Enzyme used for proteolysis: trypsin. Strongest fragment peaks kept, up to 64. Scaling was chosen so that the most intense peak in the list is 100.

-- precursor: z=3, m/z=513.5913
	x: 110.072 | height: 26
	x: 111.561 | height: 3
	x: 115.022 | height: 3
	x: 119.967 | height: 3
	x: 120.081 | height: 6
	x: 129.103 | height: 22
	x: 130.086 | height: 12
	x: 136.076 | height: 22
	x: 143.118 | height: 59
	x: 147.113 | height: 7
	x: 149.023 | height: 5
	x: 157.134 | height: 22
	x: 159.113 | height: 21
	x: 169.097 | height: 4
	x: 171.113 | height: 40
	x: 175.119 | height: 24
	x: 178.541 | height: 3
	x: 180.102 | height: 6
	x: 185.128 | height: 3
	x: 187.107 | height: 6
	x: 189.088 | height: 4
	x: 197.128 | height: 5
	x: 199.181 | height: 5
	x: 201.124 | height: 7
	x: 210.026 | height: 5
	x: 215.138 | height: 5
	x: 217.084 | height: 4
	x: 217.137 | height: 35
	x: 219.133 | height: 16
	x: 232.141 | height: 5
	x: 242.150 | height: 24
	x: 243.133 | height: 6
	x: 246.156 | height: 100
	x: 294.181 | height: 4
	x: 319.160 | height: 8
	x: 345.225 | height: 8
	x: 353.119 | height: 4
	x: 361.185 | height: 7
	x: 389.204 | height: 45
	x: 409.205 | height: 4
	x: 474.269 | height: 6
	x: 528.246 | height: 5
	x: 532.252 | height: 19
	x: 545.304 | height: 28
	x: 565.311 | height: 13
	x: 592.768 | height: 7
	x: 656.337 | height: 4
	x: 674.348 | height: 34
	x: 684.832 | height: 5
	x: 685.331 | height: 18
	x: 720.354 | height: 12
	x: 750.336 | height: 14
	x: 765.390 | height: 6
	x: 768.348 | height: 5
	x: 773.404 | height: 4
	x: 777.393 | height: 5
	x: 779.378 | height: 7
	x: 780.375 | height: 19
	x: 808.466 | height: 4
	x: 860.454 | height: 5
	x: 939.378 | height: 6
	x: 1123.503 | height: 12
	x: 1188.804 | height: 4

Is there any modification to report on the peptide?
Yes. The peptide carries the following: deamidation on N11.

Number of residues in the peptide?
Residues: 13.

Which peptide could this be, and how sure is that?
VAAIEYDPYRN[Deamidated]AR
Confidence in the match: 0.99

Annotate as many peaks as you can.
175.12 y1+, 246.16 y2+, 361.19 y3+, 777.39 y6+, 389.20 y6++, 528.25 y8++, 592.77 y9++, 684.83 y11++, 720.35 y12++, 171.11 b2+, 242.15 b3+, 143.12 a2+, 157.13 internal-AI-CO, 185.13 internal-AI, 215.14 internal-IE-CO, 243.13 internal-IE, 532.25 internal-DPYR, 136.08 imm Y

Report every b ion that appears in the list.
b2 and b3.

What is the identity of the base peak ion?
Peak m/z 246.156 -> y2+: the last 2 residues (AR), charge 1+.

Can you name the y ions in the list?
y1, y2, y3, y6, y8, y9, y11 and y12.